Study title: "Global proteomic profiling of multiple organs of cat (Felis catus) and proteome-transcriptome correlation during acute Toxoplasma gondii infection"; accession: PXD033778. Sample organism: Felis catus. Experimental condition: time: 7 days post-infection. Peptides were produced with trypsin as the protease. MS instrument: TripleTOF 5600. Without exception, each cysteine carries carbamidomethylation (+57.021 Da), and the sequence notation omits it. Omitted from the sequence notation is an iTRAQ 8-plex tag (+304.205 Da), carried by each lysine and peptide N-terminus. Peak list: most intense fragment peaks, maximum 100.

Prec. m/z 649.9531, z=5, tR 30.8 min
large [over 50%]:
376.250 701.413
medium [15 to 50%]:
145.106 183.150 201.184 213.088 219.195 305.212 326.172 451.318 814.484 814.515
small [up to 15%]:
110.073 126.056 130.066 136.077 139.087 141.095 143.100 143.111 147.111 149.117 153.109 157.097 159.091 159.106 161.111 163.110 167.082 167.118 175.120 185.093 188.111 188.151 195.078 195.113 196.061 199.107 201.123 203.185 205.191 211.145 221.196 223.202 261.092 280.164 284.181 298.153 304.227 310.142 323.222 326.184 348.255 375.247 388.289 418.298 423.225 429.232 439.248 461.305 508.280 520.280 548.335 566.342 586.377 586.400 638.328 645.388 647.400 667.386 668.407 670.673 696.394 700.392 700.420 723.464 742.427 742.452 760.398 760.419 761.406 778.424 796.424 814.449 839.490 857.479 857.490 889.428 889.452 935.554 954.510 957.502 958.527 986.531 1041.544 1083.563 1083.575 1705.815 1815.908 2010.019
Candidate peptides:
1. APLDIPIPDPPPKDDEMETDK | 0.99
PTMs: only the fixed ones; Calculated monoisotopic mass: 3244.7305 Da; Matched intensity: 42%; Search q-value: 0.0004; Source protein: Proteasome activator complex subunit 2 (PSME2, A0ABI7ZZT3); Position in protein: 62-82; Measured neutral mass: 3244.729 Da
Explained peaks: whole tag at 305.212, a1 at 348.255, b1 at 376.250, y1 at 451.318, y2-18 at 548.335, y2 at 566.342, b3 at 586.377, y11^3+ at 638.328, int PKD at 645.388, y3 at 667.386, y12^3+ at 670.673, b4 at 701.413, y4-18 at 778.424, y4 at 796.424, b5 at 814.484, int PPPKD at 839.490, int PKDDE at 889.452, int PPPKDD at 954.510, y20^3+ at 957.502, y10 at 1815.908, y12 at 2010.019